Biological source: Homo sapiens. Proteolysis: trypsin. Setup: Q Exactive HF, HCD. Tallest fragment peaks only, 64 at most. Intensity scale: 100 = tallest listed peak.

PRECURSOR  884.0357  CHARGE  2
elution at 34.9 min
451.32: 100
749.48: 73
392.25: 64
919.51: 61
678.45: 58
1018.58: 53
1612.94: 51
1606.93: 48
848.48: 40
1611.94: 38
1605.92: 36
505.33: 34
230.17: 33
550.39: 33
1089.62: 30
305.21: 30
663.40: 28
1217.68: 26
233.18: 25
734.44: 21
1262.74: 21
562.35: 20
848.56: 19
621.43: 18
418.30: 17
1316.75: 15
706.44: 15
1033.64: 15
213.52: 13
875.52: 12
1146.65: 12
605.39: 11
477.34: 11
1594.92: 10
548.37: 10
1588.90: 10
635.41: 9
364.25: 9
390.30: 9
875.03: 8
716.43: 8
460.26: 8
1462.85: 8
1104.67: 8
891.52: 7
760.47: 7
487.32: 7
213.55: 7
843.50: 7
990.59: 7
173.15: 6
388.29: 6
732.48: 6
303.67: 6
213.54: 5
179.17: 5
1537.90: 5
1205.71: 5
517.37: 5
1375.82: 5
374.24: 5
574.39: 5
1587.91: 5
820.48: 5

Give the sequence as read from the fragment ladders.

The uncharged mass of the precursor at m/z 884.0357 (2+) is 1766.057 Da.

y series, reading in from the C-terminus, initial value water plus a proton (19.018):
y1 451.32: +432.30 = K(+304.21)
y2 550.39: +99.07 = V
y3 621.43: +71.04 = A
y4 678.45: +57.02 = G
y5 749.48: +71.03 = A
y6 848.56: +99.08 = V
y8 1033.64: +185.08 = a gap that may be A + N, or G + Q (this step gives no order)
y9 1104.67: +71.03 = A
y10 1205.71: +101.04 = T
y11 1262.74: +57.03 = G
y12 1375.82: +113.08 = L/I
Last y -> MH+ (whole peptide): 391.24 = S with the terminal +304.21

The b series is read from the N-terminus and starts from a proton (1.007):
b1 392.25: +391.24 = S with the terminal +304.21
b2 505.33: +113.08 = L/I
b3 562.35: +57.02 = G
b4 663.40: +101.05 = T
b5 734.44: +71.04 = A
b6 848.48: +114.04 = N
b7 919.51: +71.03 = A
b8 1018.58: +99.07 = V
b9 1089.62: +71.04 = A
b10 1146.65: +57.03 = G
b11 1217.68: +71.03 = A
b12 1316.75: +99.07 = V
The gap from the last b ion to the whole peptide (MH+, less water) is 432.30, which corresponds to K(+304.21)

Match: (tmtpro)-SIGTANAVAGAVK(tmtpro), calculated mass 1766.055 Da. The masses do not tell L from I, so that choice is not read from the ladders.

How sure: 0.99
Peak annotations: {"cleaved tag": 305.21, "a1": 364.25, "b1": 392.25, "y1": 451.32, "a2": 477.34, "b2-18": 487.32, "b2": 505.33, "y2": 550.39, "b3": 562.35, "y3": 621.43, "a4": 635.41, "b4": 663.40, "y4": 678.45, "a5": 706.44, "b5-18": 716.43, "b5": 734.44, "y5": 749.48, "a6": 820.48, "b6": 848.48, "y6": 848.56, "p-18(2+)": 875.03, "p-17(2+)": 875.52, "a7": 891.52, "b7": 919.51, "a8": 990.59, "b8": 1018.58, "y8": 1033.64, "b9": 1089.62, "y9": 1104.67, "b10": 1146.65, "y10": 1205.71, "b11": 1217.68, "y11": 1262.74, "b12": 1316.75, "y12": 1375.82}